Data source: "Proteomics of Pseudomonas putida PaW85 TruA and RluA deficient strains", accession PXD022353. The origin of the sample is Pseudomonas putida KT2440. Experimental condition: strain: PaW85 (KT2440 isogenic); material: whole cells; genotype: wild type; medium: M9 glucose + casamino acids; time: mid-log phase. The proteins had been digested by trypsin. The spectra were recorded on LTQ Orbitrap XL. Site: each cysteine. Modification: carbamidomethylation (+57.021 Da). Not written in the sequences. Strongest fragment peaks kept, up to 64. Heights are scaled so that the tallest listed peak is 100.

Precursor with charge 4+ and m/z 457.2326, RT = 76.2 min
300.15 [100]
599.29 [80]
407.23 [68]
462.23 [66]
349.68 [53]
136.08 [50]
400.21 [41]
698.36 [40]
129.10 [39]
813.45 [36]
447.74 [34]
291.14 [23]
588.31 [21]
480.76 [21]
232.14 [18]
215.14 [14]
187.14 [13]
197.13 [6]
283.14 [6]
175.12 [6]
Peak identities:
- y1, 175.12
- y5, 588.31
- y7, 813.45
- y7²⁺, 407.23
- y8²⁺, 480.76
- Y immonium, 136.08
Call: KSEASEAYFPKDAVQR, probability 90%
Modifications: none | Calculated mass: 1824.9006 Da | Precursor mass error: +0.4 ppm | Matched intensity: 27% | Cleavages seen: 4 of 15 | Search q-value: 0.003 | Protein: Ribonuclease R (rnr, Q88DE6) | Protein positions: 786-801 | Measured neutral mass: 1824.901 Da